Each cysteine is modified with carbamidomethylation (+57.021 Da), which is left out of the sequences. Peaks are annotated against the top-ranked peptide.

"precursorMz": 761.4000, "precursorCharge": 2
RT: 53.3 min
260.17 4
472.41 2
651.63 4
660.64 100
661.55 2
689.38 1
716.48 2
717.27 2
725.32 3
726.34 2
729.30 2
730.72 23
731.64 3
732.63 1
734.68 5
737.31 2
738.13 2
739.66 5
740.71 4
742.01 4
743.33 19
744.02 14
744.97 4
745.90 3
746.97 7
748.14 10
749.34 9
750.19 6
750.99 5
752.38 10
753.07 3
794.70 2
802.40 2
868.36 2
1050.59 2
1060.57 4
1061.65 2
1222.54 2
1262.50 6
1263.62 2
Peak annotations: 260.17: y2, 472.41: y4, 660.64: y13^2, 1050.59: b11, 1262.50: b13, 752.38: prec-18^2, 1263.62: b13 M+1
Rank 1: TTPPASVHSATPDIK
Probability correct: 90%
Molecular formula: C66H108N18O23
Matched intensity: 44%
Bonds covered: 3 of 14
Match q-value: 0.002
Source protein: Golgi to ER traffic protein 2 (GET2, P40056)
Species: Saccharomyces cerevisiae
Observed mass: 1520.785 Da
Stretches of unproven order: P3-T11, P12-D13, I14-K15

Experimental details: The sample was taken from Saccharomyces cerevisiae. The study seeks yeast proteins whose older copies are preferentially retained by mother cells at division, which may contribute to replicative aging. Virgin G1 cells were grown through one synchronized cycle while newly synthesized proteins were labelled with stable-isotope amino acids; mother and daughter cells were then separated and their proteomes analysed in three datasets, each fractionated. Sample details: run type: fraction series; material: daughter cells; time: one synchronized cell cycle from virgin G1 cells; fraction: 15. The proteins were cleaved with trypsin. Note that the instrument was LTQ Orbitrap. Low-resolution MS/MS; allow 0.5 m/z on fragment masses.